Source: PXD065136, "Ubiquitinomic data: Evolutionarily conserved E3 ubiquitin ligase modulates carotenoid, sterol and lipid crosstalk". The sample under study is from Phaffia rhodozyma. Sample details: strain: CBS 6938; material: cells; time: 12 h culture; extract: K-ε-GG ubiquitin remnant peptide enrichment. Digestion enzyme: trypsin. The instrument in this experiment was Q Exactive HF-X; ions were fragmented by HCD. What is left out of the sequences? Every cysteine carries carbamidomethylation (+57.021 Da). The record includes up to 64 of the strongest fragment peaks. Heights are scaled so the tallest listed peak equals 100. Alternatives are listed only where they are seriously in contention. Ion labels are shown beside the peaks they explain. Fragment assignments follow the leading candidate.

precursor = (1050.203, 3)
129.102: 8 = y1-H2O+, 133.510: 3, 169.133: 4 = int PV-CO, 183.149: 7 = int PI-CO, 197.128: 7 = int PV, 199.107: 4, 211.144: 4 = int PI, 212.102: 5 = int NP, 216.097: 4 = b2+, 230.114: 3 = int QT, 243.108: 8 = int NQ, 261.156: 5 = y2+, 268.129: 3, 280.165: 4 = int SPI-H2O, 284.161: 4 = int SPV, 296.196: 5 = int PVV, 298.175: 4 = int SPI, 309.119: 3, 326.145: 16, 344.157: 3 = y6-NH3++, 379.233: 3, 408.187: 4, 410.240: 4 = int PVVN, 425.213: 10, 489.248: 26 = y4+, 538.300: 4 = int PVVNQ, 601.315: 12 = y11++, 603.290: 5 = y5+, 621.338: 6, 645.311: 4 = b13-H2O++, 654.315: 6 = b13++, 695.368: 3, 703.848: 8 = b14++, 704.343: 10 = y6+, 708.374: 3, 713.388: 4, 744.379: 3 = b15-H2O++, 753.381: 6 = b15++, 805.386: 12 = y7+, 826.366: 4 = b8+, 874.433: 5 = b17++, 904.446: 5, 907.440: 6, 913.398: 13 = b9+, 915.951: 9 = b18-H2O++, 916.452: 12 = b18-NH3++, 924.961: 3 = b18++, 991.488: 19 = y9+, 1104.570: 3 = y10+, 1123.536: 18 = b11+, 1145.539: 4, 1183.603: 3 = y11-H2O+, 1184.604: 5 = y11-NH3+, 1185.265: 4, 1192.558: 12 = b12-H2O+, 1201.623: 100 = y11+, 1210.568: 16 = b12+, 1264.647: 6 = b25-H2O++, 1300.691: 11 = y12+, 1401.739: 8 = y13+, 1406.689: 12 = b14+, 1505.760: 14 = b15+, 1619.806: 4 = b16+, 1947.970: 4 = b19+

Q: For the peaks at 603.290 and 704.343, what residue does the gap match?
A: The spacing comes out at 101.053. That corresponds to threonine (T), residue mass 101.048.

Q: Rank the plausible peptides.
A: TNSLSADHSPISPVVNQTVPISVTTNPMNK (confidence 99%)

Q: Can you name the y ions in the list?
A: y2, y4, y5, y6, y7, y9, y10, y11, y12 and y13.